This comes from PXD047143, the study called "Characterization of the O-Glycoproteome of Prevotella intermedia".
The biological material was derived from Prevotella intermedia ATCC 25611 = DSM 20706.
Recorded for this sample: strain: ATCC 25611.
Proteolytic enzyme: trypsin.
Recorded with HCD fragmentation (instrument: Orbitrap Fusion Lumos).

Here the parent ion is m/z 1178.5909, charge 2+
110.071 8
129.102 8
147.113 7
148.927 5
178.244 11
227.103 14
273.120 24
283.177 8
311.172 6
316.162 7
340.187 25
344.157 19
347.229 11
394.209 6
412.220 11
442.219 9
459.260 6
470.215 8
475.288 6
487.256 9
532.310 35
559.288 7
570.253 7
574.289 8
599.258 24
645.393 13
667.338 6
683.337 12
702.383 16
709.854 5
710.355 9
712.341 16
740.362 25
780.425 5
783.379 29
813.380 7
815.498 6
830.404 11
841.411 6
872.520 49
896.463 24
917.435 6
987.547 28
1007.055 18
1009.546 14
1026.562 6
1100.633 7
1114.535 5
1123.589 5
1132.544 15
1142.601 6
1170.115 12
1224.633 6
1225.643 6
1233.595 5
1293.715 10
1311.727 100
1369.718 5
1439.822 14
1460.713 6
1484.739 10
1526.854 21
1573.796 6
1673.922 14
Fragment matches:
y7	740.362
y8	841.411
y11	1132.544
y12	1233.595
y14	1460.713
y15	1573.796
b4	470.215
b5	599.258
b6	712.341
b7	783.379
b8	896.463
b9	1009.546
b10	1123.589
b11	1224.633
y11-H2O	1114.535
a4	442.219
internal-PGGV	311.172
internal-PGGVT	412.220
internal-PGGVTF	559.288
immonium H	110.071
b11 isotope	1225.643
Interpretation: FGQHELAIINTPGHTPGGVTFY
Match probability: 0.90
Molecular formula: C109H158N28O31; Calculated monoisotopic mass: 2355.1648 Da; Share of listed intensity explained: 28%; Bonds covered: 10 of 21; Observed mass: 2355.167 Da; Peptide ends: one end was not made by the enzyme; Residues whose order the peaks leave open: F1-H4, P12-H14, P16-Y22